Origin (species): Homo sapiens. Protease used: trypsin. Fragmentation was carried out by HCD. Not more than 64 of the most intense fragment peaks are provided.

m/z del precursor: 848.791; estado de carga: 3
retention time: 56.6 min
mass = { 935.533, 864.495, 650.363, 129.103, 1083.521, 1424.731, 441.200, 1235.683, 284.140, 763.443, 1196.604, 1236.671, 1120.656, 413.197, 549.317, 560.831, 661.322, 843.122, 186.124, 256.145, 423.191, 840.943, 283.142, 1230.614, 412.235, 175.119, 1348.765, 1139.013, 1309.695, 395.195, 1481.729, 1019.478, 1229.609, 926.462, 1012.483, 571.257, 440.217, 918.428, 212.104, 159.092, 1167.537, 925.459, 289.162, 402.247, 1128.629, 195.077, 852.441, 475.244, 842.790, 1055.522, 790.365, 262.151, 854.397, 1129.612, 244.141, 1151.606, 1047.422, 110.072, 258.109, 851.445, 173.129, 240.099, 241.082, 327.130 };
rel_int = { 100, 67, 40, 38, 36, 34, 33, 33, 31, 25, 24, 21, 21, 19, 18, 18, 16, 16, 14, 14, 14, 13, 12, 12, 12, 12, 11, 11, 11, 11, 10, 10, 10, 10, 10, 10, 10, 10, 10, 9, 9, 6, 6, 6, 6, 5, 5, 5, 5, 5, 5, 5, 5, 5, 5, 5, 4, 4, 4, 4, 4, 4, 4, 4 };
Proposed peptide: SRFYGNSLSALLDGKATLTFLNR - very high
PTMs: none
Elemental formula: C114H182N32O34
Intensity explained: 57%
Bonds covered: 16 of 22
From protein: Oxysterol-binding protein-related protein 5 (OSBPL5, Q9H0X9)
Protein positions: 504-526
Protein's organism: Homo sapiens
Precursor neutral mass: 2543.351 Da
Ions assigned: [(175.119, "y1"), (289.162, "y2"), (402.247, "y3"), (549.317, "y4"), (650.363, "y5"), (763.443, "y6"), (864.495, "y7"), (935.533, "y8"), (1120.656, "y10"), (560.831, "y10^2"), (1235.683, "y11"), (1348.765, "y12"), (244.141, "b2"), (925.459, "b8"), (1012.483, "b9"), (1083.521, "b10"), (1196.604, "b11"), (1309.695, "b12"), (1424.731, "b13"), (1481.729, "b14"), (840.943, "b16^2"), (1055.522, "a10"), (842.790, "p-H2O^3"), (843.122, "p-NH3^3"), (186.124, "int GK")]